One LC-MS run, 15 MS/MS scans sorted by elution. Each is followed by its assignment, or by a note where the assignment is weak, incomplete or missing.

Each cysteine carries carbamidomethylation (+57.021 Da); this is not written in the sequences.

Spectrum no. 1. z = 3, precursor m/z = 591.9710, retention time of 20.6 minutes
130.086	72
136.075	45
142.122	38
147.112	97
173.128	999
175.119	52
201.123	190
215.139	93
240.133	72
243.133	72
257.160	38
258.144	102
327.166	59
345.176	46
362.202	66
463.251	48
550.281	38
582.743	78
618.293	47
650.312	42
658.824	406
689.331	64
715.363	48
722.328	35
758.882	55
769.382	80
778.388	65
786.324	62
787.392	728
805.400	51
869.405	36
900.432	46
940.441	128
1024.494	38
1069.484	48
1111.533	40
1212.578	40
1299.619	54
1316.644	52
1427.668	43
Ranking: {"SIGSLPEREPSASTSQK": "99%"}
Formula: C73H124N22O29
Precursor error: +0.4 ppm
Matched intensity: 75%
Order not fixed by the main ion series: S1-I2, P6-E9, P10-A12, S15-Q16
Peak identities: 147.112 [y1]; 362.202 [y3]; 463.251 [y4]; 550.281 [y5]; 805.400 [y8]; 1316.644 [y12]; 658.824 [y12^2]; 715.363 [y13^2]; 758.882 [y14^2]; 787.392 [y15^2]; 201.123 [b2]; 258.144 [b3]; 345.176 [b4]; 130.086 [y1-17]; 257.160 [y2-18]; 1299.619 [y12-17]; 650.312 [y12-17^2]; 778.388 [y15-18^2]; 240.133 [b3-18]; 327.166 [b4-18]; 173.128 [a2]

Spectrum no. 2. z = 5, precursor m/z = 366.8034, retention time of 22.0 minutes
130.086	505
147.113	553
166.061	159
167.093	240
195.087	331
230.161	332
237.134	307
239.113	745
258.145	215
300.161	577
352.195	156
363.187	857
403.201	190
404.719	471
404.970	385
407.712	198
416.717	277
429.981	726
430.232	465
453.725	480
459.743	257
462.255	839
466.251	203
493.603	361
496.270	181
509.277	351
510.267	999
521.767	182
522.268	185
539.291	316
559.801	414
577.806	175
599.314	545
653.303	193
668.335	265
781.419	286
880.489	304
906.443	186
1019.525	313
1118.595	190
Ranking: {"LTHEVRGPELVHVSEK": "90%"}
Formula: C80H132N24O25
Precursor error: +0.6 ppm
Matched intensity: 49%
Order not fixed by the main ion series: L1-T2, E4-E9, L10-V11, S14-E15
Peak identities: 147.113 [y1]; 363.187 [y3]; 462.255 [y4]; 599.314 [y5]; 300.161 [y5^2]; 493.603 [y13^3]; 539.291 [y14^3]; 352.195 [b3]; 1019.525 [b9]; 510.267 [b9^2]; 130.086 [y1-17]; 258.145 [y2-18]; 237.134 [internal VH]; 239.113 [internal TH]

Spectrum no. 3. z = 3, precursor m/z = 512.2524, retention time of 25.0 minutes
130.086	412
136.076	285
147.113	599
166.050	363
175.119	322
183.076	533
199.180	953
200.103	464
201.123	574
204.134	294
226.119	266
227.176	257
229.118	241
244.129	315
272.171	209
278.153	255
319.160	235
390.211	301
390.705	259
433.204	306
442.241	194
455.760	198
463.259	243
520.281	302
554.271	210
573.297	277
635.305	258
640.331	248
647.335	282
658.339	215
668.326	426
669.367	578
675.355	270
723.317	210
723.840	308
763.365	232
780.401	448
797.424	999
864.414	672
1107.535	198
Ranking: {"AQDLDKTQDELMK": "99%"}
Formula: C63H107N17O25S
Precursor error: +0.6 ppm
Matched intensity: 34%
Order not fixed by the main ion series: A1-Q2, D3-L4, D5-K6, E10-L11
Peak identities: 147.113 [y1]; 278.153 [y2]; 520.281 [y4]; 635.305 [y5]; 763.365 [y6]; 864.414 [y7]; 1107.535 [y9]; 554.271 [y9^2]; 668.326 [y11^2]; 200.103 [b2]; 130.086 [y1-17]; 723.840 [y12-17^2]; 183.076 [b2-17]

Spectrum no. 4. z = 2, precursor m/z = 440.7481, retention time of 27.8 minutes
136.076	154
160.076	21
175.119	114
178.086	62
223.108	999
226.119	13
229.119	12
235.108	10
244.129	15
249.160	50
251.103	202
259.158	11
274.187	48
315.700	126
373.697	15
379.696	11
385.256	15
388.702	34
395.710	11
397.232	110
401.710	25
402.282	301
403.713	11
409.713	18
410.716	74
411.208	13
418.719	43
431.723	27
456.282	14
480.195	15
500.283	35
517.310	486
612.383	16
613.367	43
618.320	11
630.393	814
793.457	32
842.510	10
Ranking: no reliable match

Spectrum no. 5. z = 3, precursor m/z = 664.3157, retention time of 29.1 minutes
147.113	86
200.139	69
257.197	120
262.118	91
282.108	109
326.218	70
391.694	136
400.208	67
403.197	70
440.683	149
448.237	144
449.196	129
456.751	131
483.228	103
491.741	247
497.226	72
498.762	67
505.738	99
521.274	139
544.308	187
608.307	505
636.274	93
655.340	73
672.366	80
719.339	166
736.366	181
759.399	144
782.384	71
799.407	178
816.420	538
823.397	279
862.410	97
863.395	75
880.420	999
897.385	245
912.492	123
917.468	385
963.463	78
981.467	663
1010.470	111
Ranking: no peptide assigned

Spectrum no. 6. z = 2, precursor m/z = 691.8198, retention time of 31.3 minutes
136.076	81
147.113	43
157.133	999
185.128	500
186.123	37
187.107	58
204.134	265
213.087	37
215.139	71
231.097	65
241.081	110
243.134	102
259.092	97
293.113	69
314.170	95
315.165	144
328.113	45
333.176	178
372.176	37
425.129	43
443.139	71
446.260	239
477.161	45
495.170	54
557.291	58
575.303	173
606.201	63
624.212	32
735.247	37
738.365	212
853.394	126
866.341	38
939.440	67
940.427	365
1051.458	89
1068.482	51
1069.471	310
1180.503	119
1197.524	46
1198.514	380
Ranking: unassigned

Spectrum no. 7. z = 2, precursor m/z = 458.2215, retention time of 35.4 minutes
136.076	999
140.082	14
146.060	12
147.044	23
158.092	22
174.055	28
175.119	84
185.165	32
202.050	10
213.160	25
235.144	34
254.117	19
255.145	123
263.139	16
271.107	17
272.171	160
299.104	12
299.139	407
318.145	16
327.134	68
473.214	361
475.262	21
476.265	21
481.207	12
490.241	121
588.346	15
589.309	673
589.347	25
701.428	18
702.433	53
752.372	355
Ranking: not identified

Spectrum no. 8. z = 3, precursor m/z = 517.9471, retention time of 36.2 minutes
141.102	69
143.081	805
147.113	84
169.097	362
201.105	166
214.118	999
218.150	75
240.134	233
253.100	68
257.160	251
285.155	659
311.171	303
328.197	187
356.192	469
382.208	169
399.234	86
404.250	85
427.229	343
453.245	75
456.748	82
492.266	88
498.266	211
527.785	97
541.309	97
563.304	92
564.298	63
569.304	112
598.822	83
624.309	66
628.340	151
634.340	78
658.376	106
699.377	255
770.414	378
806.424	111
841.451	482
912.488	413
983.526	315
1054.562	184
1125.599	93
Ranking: unidentified

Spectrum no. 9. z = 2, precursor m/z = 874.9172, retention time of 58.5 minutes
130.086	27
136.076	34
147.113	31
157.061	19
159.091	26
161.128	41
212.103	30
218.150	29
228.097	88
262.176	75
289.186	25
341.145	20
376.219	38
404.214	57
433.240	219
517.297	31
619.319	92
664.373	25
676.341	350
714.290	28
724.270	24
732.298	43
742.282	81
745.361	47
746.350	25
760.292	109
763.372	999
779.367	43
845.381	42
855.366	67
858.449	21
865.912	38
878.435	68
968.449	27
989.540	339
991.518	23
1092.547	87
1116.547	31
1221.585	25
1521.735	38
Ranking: no reliable match

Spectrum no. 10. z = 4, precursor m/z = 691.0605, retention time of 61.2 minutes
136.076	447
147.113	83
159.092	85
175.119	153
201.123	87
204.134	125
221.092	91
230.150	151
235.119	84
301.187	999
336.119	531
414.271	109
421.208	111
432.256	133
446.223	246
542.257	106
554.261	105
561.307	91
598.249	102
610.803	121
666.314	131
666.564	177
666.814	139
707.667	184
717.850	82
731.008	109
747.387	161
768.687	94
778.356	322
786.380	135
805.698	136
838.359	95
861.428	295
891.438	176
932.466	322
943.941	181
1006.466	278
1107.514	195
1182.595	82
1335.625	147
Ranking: no reliable match

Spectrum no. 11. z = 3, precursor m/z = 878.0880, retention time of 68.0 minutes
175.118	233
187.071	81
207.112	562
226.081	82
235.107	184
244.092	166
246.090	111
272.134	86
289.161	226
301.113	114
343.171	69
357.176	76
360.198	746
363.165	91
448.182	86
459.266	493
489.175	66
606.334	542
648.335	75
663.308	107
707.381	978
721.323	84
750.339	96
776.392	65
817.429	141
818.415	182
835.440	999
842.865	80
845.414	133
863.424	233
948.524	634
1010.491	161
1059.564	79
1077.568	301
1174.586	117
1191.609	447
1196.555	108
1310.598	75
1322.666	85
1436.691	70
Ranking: {"SFQGKDSIFGENMNELQTFVANR": "99%"}
Formula: C114H174N32O38S
Precursor error: +1.3 ppm
Matched intensity: 98%
Order not fixed by the main ion series: S1-F2, G4-D6, G10-E11
Peak identities: 175.118 [y1]; 289.161 [y2]; 360.198 [y3]; 459.266 [y4]; 606.334 [y5]; 707.381 [y6]; 835.440 [y7]; 948.524 [y8]; 1077.568 [y9]; 1191.609 [y10]; 1436.691 [y12]; 235.107 [b2]; 363.165 [b3]; 663.308 [b6]; 750.339 [b7]; 863.424 [b8]; 1010.491 [b9]; 1196.555 [b11]; 1310.598 [b12]; 721.323 [b13^2]; 842.865 [b15^2]; 272.134 [y2-17]; 343.171 [y3-17]; 817.429 [y7-18]; 818.415 [y7-17]; 1059.564 [y9-18]; 1174.586 [y10-17]; 845.414 [b8-18]; 207.112 [a2]; 187.071 [internal GE]; 226.081 [internal EN-18]; 244.092 [internal EN]; 246.090 [internal NM]; 301.113 [internal GEN]; 357.176 [internal NEL]; 448.182 [internal FGEN]; 489.175 [internal ENMN]

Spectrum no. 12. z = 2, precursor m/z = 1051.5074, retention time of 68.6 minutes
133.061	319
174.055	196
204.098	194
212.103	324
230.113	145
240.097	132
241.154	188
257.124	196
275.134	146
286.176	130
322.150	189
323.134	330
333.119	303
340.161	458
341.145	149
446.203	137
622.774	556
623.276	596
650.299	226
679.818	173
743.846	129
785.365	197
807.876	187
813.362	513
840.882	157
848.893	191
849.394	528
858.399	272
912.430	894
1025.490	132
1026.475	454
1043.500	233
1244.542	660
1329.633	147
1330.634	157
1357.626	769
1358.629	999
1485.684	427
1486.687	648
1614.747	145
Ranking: no confident match

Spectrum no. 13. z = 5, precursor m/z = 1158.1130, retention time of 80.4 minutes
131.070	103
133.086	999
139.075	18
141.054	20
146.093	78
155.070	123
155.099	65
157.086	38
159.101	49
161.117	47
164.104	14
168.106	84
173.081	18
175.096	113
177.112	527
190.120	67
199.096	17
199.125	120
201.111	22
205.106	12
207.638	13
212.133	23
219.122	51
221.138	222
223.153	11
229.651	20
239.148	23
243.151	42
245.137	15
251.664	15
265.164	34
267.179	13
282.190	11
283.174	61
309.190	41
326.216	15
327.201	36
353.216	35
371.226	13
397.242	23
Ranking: no peptide assigned

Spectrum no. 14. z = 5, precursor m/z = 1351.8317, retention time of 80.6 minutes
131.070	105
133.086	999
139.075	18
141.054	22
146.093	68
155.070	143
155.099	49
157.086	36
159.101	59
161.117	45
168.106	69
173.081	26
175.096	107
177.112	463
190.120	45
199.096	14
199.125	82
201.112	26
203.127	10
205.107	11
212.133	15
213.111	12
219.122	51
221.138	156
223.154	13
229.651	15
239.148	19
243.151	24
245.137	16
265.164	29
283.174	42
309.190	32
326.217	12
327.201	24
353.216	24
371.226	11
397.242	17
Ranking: no peptide assigned

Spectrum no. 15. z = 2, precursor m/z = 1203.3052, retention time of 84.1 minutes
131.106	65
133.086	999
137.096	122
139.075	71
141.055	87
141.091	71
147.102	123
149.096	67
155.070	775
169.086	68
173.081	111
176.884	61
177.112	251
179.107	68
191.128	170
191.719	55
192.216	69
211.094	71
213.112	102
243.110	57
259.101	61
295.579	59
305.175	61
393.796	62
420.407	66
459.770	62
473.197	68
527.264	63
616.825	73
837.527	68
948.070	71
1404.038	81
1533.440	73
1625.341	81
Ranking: no reliable match

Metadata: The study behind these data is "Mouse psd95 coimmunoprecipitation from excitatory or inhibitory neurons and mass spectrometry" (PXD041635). The sample was prepared from Mus musculus. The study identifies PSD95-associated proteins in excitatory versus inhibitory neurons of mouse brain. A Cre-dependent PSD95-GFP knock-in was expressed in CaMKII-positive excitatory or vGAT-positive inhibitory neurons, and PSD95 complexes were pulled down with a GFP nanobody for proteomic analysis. Enzyme used for proteolysis: trypsin. Tandem mass spectra were obtained on LTQ by means of HCD fragmentation.